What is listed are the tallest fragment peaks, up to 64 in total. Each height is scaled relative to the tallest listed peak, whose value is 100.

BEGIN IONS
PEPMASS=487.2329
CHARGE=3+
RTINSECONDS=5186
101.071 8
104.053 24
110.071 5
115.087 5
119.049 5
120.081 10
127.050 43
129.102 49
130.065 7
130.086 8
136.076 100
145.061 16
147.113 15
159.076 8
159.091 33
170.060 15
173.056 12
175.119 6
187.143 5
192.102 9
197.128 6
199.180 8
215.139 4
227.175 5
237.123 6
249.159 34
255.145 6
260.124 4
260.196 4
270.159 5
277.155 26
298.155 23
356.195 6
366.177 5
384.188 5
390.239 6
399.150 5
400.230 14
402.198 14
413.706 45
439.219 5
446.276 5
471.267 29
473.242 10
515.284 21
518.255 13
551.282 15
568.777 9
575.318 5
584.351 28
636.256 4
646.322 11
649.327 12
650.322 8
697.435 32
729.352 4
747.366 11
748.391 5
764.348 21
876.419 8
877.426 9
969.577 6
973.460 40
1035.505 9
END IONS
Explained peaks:
* 147.113 = y1 +K
* 260.196 = y2 +L
* 446.276 = y3 +W
* 575.318 = y4 +E
* 747.366 = y6 +GD
* 973.460 = y8 +PE
* 551.282 = y9++ +K
* 173.056 = b2 +GD
* 129.102 = y1-H2O
* 130.086 = y1-NH3
* 729.352 = y6-H2O
* 145.061 = a2
* 159.091 = immonium W
Plausible peptides:
1. GDWKPEGDEWLK | very high, 99%
Elemental formula: C67H94N16O21
Calculated monoisotopic mass: 1458.6779 Da
Precursor error: -0.7 ppm
Backbone bonds with an ion: 8 of 11
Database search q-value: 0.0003
Species: Mus musculus
Neutral mass: 1458.677 Da
Residues the ladder does not order: G1-D2, P5-E6, G7-D8
Probably mixed in: KGTDIMYTGTLDC(+57.02)WRK, 4+, precursor 486.99. Ions: b4 402.198, b5 515.284, b6 646.322, y4 649.327, y5 764.348, y8 1035.505

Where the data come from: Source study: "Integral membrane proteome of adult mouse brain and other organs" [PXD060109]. Sample source (organism): Mus musculus. Proteins were digested with trypsin.